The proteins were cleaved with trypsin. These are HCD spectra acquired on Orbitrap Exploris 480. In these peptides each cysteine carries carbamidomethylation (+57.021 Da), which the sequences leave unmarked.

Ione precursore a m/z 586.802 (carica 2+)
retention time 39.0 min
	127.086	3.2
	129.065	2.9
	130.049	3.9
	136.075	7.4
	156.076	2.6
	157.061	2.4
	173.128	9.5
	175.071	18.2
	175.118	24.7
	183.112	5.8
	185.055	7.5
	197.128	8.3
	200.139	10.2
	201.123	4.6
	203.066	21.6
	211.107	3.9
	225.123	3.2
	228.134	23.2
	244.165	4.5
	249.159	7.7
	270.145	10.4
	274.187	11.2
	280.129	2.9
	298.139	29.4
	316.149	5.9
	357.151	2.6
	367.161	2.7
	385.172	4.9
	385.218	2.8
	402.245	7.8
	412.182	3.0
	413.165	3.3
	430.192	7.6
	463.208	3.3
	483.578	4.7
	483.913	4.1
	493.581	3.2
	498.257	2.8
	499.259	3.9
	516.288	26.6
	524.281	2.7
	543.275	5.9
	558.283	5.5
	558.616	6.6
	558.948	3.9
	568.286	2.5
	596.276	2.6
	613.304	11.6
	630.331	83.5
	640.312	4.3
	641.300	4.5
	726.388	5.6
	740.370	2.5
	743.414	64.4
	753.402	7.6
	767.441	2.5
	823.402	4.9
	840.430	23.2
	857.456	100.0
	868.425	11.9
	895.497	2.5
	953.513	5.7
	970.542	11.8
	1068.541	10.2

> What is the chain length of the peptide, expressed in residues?
Its length is 10 residues.

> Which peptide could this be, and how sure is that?
DSLNLNNQVR, 0.99

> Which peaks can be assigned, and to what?
- y1, 175.118
- y2, 274.187
- y3, 402.245
- y4, 516.288
- y5, 630.331
- y6, 743.414
- y7, 857.456
- y8, 970.542
- b2, 203.066
- b3, 316.149
- b4, 430.192
- b5, 543.275
- y3-NH3, 385.218
- y4-NH3, 499.259
- y5-NH3, 613.304
- y6-NH3, 726.388
- y7-NH3, 840.430
- y8-NH3, 953.513
- b2-H2O, 185.055
- b3-H2O, 298.139
- b4-H2O, 412.182
- b4-NH3, 413.165
- a2, 175.071
- internal SL-CO, 173.128
- internal SL-H2O, 183.112
- internal LN-CO, 200.139
- internal SL, 201.123
- internal LN, 228.134
- internal NNQ, 357.151

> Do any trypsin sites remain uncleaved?
Missed cleavages: none.

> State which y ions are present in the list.
y1, y2, y3, y4, y5, y6, y7 and y8.

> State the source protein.
Myrosinase-associated protein (HID58_020627, A0ABQ8CU55, Brassica napus), residues 141 to 150; it is shared, with other genes numbering 4.

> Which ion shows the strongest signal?
Ion: y7. m/z: 857.456. Corresponds to the last 7 residues (NLNNQVR), charge 1+.